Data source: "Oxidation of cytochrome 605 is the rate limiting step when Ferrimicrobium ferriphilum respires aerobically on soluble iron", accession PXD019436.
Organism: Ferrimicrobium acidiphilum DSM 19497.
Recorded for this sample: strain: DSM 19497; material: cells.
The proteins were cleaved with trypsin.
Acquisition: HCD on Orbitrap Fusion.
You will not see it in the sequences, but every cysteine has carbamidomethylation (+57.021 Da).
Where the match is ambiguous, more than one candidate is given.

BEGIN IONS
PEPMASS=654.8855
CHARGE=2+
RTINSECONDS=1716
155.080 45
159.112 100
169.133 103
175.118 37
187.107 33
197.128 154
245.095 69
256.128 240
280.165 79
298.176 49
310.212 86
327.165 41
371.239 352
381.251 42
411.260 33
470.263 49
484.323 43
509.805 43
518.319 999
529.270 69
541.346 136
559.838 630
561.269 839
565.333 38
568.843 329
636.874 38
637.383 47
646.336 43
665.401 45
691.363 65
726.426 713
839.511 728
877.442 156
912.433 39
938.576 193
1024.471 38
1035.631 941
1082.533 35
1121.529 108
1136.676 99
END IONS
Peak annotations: y1 175.118, y3 371.239, y4 484.323, y5 541.346, y7 726.426, y8 839.511, y9 938.576, y10 1035.631, y10²⁺ 518.319, y11 1136.676, y11²⁺ 568.843, b5 470.263, y10-NH3²⁺ 509.805, y11-H2O²⁺ 559.838, b2-H2O 155.080, b3-H2O 256.128, b6-H2O 565.333, PV-CO internal 169.133, PV internal 197.128, TPV-H2O internal 280.165, TPV internal 298.176, PVI internal 310.212, PVIA internal 381.251, TPVI internal 411.260
Call: ATTPVIANGIPVR [confident, 99%]
Formula: C58H101N17O17 | Calculated mass: 1307.7561 Da | Precursor mass error: +0.2 ppm | Share of listed intensity explained: 78% | Cleavages seen: 9 of 12 | Taxon: Ferrimicrobium acidiphilum | Order not shown by the fragments: A1-T2, A7-N8, P11-V12